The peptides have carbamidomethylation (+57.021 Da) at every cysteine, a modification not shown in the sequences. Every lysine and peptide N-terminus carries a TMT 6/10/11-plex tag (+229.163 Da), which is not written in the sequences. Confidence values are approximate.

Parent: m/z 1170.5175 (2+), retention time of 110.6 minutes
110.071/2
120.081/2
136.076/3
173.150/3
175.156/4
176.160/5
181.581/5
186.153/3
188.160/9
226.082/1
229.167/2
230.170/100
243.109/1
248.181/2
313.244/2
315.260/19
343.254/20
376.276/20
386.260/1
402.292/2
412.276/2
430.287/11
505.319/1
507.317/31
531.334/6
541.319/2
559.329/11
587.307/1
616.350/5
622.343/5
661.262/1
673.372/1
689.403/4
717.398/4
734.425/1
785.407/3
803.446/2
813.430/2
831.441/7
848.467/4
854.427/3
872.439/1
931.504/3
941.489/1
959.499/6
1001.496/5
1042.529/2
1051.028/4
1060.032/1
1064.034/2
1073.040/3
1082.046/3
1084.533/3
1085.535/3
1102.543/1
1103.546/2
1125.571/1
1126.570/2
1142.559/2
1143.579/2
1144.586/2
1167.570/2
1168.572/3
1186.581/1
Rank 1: ISEGTNQT(+79.97)TFS(+79.97)YDMK (confidence 85%); or ISEGTNQT(+79.97)T(+79.97)FSYDMK (confidence 10%)
Same sequence; the site is what is uncertain.
PTMs: phosphorylation on T8 and phosphorylation on S11
Elemental formula: C89[13C]8H154N20[15N]2O38P2S
Monoisotopic mass: 2339.0199 Da
Explained intensity: 78%
Protein's organism: Plasmodium falciparum
Marked peaks (first sequence): tag ion 230.170; y2 507.317; y1 376.276; b1 343.254; a1 315.260; b2 430.287; b3 559.329; b6 831.441; a3 531.334; b7 959.499; b4 616.350; y3 622.343; y6-H3PO4 1001.496; a5 689.403; b5 717.398; y5-H3PO4 854.427; y4 785.407; a7 931.504; imm. Y 136.076; b9-H3PO4 isotope 1144.586; b9-H3PO4 1143.579; a2 402.292; a6 803.446; imm. F 120.081; b6-H2O 813.430; b3-H2O 541.319; b8-H3PO4 1042.529; b2-H2O 412.276; b7-H2O 941.489; y7-H3PO4 1102.543; internal NQ 243.109

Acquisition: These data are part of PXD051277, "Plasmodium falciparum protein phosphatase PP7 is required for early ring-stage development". Derived from Plasmodium falciparum 3D7. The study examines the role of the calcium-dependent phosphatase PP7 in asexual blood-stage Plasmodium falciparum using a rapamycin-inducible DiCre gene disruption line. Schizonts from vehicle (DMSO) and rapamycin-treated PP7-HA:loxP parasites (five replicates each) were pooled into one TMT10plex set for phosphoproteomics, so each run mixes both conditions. Proteolytic enzyme: trypsin. The peptide ions were fragmented by HCD; the mass spectrometer was Orbitrap Eclipse.